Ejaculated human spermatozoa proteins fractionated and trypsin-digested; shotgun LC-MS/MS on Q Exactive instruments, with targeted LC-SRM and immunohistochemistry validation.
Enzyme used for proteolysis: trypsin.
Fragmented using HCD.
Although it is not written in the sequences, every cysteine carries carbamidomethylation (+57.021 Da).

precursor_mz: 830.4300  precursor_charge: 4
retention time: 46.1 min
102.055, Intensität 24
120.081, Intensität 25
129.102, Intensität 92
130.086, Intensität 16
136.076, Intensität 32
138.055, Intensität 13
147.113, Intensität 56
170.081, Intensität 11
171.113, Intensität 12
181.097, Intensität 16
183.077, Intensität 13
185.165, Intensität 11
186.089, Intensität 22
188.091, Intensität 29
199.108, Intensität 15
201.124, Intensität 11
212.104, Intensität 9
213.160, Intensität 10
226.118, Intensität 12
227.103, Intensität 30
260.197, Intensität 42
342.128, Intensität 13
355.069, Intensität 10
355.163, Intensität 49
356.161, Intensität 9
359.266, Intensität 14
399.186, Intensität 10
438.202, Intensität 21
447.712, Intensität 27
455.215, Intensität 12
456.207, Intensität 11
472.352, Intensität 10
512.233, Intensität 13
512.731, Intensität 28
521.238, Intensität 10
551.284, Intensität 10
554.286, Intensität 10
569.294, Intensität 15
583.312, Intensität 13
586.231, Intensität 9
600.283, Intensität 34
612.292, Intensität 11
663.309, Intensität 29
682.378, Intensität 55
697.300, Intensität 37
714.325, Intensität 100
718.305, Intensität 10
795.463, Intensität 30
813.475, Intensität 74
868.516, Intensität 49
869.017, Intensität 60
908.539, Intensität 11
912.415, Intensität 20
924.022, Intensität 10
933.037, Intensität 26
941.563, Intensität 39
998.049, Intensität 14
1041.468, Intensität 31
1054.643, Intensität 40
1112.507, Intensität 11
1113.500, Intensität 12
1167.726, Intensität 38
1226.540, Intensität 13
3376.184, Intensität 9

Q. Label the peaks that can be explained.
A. 147.113 is y1+, 260.197 is y2+, 359.266 is y3+, 472.352 is y4+, 813.475 is y7+, 941.563 is y8+, 1054.643 is y9+, 1167.726 is y10+, 868.516 is y15++, 933.037 is y16++, 600.283 is b5+, 714.325 is b6+, 912.415 is b8+, 1041.468 is b9+, 521.238 is b9++, 1112.507 is b10+, 1226.540 is b11+, 663.309 is b12++, 129.102 is y1-H2O+, 130.086 is y1-NH3+, 795.463 is y7-H2O+, 924.022 is y16-H2O++, 697.300 is b6-NH3+, 447.712 is b8-H2O++, 512.233 is b9-H2O++, 512.731 is b9-NH3++, 171.113 is PT-CO internal, 181.097 is PT-H2O internal, 185.165 is IV-CO internal, 186.089 is AN internal, 199.108 is PT internal, 212.104 is NP internal, 213.160 is IV internal, 227.103 is EP internal, 342.128 is PED internal, 355.163 is PEQ internal, 399.186 is PTEA internal, 455.215 is VEEP internal, 456.207 is PEQT internal, 554.286 is PEDIV internal, 569.294 is PEQTL internal, 586.231 is PDCVN internal, 682.378 is PEQTLL internal, 102.055 is immonium E, 869.017 is y15++ isotope

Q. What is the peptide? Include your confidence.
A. KPDCVNPTEANVEEPEQTLLIKPEDIVLK [high]

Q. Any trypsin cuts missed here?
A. Count: 0.

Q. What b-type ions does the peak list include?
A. b5, b6, b8, b9, b10, b11 and b12.